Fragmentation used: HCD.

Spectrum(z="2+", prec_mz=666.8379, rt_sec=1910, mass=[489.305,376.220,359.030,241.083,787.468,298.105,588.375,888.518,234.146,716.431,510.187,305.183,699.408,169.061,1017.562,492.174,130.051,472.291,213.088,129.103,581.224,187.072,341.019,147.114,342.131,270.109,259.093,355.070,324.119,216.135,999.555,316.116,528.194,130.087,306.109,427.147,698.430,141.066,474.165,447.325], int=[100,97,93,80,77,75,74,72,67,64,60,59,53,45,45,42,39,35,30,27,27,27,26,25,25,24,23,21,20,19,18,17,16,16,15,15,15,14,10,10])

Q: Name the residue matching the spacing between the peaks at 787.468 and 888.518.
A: The match is threonine (T): gap 101.050, residue mass 101.048.

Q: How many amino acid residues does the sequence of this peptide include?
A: 13 amino acid residues.

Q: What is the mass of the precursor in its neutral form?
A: Multiplying (m/z − 1.00728) by 2 gives a neutral mass of 1331.661 Da.

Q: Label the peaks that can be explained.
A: 147.114 (y1) | 234.146 (y2) | 305.183 (y3) | 376.220 (y4) | 489.305 (y5) | 588.375 (y6) | 716.431 (y7) | 787.468 (y8) | 888.518 (y9) | 1017.562 (y10) | 187.072 (b2) | 316.116 (b3) | 129.103 (y1-H2O) | 130.087 (y1-NH3) | 216.135 (y2-H2O) | 699.408 (y7-NH3) | 999.555 (y10-H2O) | 169.061 (b2-H2O) | 298.105 (b3-H2O) | 427.147 (b4-H2O) | 528.194 (b5-H2O) | 241.083 (int EE-H2O) | 259.093 (int EE)

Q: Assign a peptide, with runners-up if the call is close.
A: EGEETAQVLAASK, almost certain, 99%

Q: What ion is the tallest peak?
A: The identity of the m/z 489.305 peak is y5: the last 5 residues (LAASK), charge 1+.

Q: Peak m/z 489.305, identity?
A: Assignment for m/z 489.305: y5, i.e. the last 5 residues (LAASK), charge 1+.

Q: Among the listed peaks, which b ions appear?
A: b2 and b3.

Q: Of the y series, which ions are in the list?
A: y1, y2, y3, y4, y5, y6, y7, y8, y9 and y10.